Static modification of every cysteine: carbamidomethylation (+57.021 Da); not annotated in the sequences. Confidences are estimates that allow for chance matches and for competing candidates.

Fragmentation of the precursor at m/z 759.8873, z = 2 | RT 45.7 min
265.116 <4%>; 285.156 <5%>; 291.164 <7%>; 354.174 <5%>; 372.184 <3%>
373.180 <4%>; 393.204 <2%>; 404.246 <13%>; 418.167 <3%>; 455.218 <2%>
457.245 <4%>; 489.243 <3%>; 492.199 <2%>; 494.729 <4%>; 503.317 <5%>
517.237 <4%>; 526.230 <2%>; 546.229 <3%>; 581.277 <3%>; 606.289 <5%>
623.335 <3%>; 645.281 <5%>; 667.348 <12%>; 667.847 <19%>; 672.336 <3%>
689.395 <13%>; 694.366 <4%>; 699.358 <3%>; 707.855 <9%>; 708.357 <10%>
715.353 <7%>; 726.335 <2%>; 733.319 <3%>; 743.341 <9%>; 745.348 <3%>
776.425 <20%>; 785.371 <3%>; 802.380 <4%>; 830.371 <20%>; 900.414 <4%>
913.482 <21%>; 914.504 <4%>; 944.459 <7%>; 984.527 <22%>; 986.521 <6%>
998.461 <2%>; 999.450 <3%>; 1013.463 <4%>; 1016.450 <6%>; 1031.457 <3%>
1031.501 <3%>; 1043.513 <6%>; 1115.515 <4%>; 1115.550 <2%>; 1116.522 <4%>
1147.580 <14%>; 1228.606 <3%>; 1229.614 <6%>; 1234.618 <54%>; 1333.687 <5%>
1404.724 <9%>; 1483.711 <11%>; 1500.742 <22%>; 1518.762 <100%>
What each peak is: {"y3": 291.16, "y4": 404.25, "y5": 503.32, "y6": 689.40, "y7": 776.43, "y8": 913.48, "y8^2": 457.25, "y9": 984.53, "y10": 1147.58, "y11": 1234.62, "y12": 1333.69, "y12^2": 667.35, "y13": 1404.72, "b3": 285.16, "b4": 372.18, "b6": 606.29, "b7": 743.34, "b8": 830.37, "b9": 1016.45, "b10": 1115.52, "b11": 1228.61, "b4-H2O": 354.17, "b5-H2O": 517.24, "b9-H2O": 998.46, "a7": 715.35, "a8": 802.38, "precursor": 1518.76, "y12^2+i": 667.85, "b10+i": 1116.52}
Putative peptide: NAVSYAHSWVLSGK (prob. 99%)
Precursor mass error: -1.7 ppm
Share of listed intensity explained: 71%
Cleavages seen: 11 of 13
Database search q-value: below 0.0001
Order taken from the database: S12-K14

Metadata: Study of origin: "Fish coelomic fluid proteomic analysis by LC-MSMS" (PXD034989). enzyme=trypsin. Acquisition instrument: timsTOF Pro.